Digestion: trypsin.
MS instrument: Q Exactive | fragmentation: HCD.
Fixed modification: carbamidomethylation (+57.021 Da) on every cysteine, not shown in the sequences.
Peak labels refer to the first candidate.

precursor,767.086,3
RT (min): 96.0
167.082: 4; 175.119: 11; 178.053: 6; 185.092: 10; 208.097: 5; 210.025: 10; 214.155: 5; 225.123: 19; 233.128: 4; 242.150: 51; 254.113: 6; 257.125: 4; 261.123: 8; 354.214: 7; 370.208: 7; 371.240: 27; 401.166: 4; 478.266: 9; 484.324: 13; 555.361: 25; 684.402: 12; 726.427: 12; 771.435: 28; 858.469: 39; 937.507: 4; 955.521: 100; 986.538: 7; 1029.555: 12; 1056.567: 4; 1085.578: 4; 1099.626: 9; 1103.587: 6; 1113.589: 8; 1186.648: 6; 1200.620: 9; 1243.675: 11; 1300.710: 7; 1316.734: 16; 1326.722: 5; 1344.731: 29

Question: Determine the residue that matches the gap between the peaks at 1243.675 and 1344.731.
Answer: Peak-to-peak difference 101.056; matches threonine (T), residue mass 101.048.

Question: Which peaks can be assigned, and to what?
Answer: 167.082 (int. PS-H2O), 175.119 (y1), 185.092 (int. PS), 214.155 (a2), 225.123 (b2-NH3), 233.128 (int. PY-CO), 242.150 (b2), 257.125 (int. QQ), 261.123 (int. PY), 354.214 (y3-NH3), 370.208 (b3), 371.240 (y3), 401.166 (int. PSSE), 478.266 (y9²⁺), 484.324 (y4), 555.361 (y5), 684.402 (y6), 726.427 (b6), 771.435 (y7), 858.469 (y8), 937.507 (y9-H2O), 955.521 (y9), 986.538 (b8), 1029.555 (y19²⁺), 1056.567 (y10), 1099.626 (b9), 1113.589 (y11), 1186.648 (b10), 1200.620 (y12), 1243.675 (b11), 1316.734 (a12), 1326.722 (b12-H2O), 1344.731 (b12)

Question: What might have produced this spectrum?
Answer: LQQTVRPYLSGTPSSEALPVR
Probability: 99%

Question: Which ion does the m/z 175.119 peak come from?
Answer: m/z 175.119 is labelled y1, which refers to the last residue (R), charge 1+.

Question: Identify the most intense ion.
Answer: For m/z 955.521, the assignment is y9: the last 9 residues (PSSEALPVR), charge 1+.

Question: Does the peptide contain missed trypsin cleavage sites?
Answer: The peptide contains none.

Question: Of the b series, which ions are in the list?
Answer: b2, b3, b6, b8, b9, b10, b11 and b12.